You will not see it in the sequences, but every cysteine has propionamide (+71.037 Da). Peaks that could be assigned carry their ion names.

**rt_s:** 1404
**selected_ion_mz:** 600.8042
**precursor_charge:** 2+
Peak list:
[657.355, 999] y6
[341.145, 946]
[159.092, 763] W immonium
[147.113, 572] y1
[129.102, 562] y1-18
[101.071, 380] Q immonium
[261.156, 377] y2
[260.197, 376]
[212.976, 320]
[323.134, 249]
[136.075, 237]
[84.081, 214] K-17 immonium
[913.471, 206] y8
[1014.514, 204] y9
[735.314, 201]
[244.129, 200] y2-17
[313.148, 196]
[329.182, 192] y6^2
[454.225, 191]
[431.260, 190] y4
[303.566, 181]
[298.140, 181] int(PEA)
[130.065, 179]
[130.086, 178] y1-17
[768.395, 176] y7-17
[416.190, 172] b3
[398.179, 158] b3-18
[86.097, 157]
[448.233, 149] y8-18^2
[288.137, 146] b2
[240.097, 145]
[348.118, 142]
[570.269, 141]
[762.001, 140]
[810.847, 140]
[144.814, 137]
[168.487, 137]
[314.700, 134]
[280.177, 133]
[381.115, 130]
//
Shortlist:
* WTQQPEAVNK (0.99)
PTMs: none
Elemental formula: C53H81N15O17
Theoretical neutral mass: 1199.5935 Da
Matched intensity: 57%
Cleavages seen: 7 of 9
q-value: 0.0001
From protein: IgG receptor FcRn large subunit p51 (FCGRT, F6R592)
Protein positions: 174-183
Precursor neutral mass: 1199.594 Da
Order not shown by the fragments: P5-E6, A7-V8

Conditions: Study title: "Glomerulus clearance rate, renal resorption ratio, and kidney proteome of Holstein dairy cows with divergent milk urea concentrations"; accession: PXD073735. Sample species: Bos taurus. Experimental condition: strain: German Holstein; material: kidney cortex and medulla; medium: total mixed ration, 15% crude protein. The proteins underwent trypsin digestion. The measurements were made on Q Exactive HF.